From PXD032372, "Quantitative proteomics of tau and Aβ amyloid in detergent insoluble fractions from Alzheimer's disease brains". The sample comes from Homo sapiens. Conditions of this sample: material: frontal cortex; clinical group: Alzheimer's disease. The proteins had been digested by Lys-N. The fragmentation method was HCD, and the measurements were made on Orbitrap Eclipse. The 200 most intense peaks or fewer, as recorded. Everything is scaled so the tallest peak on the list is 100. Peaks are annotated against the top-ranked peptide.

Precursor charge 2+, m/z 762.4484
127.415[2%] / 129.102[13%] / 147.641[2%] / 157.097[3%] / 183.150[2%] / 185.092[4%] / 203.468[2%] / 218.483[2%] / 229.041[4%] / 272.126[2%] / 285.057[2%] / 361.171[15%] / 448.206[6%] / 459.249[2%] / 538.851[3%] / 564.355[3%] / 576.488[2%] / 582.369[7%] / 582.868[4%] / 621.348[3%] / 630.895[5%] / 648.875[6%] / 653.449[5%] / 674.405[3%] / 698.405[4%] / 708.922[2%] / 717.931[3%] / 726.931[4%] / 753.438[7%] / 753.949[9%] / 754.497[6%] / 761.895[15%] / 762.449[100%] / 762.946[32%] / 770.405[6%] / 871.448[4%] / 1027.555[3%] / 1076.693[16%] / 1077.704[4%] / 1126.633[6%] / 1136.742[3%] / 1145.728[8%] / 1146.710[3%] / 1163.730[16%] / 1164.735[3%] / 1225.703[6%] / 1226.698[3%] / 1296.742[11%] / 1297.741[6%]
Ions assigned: internal SP-28 (157.097), internal SP (185.092), internal SPS (272.126), y(4) (361.171), y(5) (448.206), b(10)^2 (538.851), b(11)^2 (582.369), b(11)^2 isotope (582.868), b(12)^2 (630.895), y(13)^2 (648.875), b(6) (653.449), b(13)^2 (674.405), y(14)^2 (698.405), b(14)-18^2 (708.922), b(14)^2 (717.931), parent-18^2 (753.438), parent-17^2 (753.949), b(7) (754.497), parent^2 (762.449), parent^2 isotope (762.946), y(8) (770.405), y(9) (871.448), y(10) (1027.555), b(10) (1076.693), b(10) isotope (1077.704), y(11) (1126.633), b(11)-18 (1145.728), b(11)-17 (1146.710), b(11) (1163.730), b(11) isotope (1164.735), y(12) (1225.703), y(12) isotope (1226.698), y(13) (1296.742), y(13) isotope (1297.741)
Interpretation: KVAVVRTPPKSPSSA (0.99)
Modifications: none | Molecular formula: C67H118N20O20 | Intensity explained: 84% | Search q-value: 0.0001 | From protein: Microtubule-associated protein tau (MAPT, P10636) | Protein positions: 542-556 | Protein's organism: Homo sapiens | Residues whose order the peaks leave open: P8-K10